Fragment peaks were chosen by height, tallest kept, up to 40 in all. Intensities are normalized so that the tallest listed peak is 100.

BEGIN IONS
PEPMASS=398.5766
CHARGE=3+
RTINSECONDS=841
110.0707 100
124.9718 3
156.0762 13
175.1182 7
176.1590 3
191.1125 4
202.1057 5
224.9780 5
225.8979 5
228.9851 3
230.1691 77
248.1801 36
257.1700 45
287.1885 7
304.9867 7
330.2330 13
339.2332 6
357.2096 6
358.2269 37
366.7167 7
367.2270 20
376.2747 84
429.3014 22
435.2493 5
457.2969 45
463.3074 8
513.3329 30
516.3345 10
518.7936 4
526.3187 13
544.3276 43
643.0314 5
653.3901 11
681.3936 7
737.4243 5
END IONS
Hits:
  [TMT6plex]-GAVSHHK[TMT6plex], probability 99%
Molecular formula: C47[13C]8H90N14[15N]2O13
From protein: Elongin-A (Eloa, Q8CB77)
Protein positions: 232-238
Taxon: Mus musculus
Neutral mass: 1192.708 Da
Order taken from the database: none
Marked peaks:
| m/z | ion |
|---|---|
| 110.0707 | immonium H |
| 376.2747 | y(1) |
| 230.1691 | tag ion |
| 257.1700 | y(2)++ |
| 457.2969 | b(3) |
| 544.3276 | b(4) |
| 358.2269 | b(2) |
| 513.3329 | y(2) |
| 429.3014 | a(3) |
| 330.2330 | a(2) |
| 526.3187 | b(4)-H2O |
| 516.3345 | a(4) |
| 287.1885 | b(1) |
| 737.4243 | y(4) |

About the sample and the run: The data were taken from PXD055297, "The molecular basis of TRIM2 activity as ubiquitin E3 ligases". The study's record names Homo sapiens and Mus musculus. Recorded for this sample: method: TMT isobaric labelling, high pH reversed-phase fractionation, nanoLC-MS/MS DDA; fraction: fraction 11. enzyme=trypsin. The data were collected using HCD fragmentation.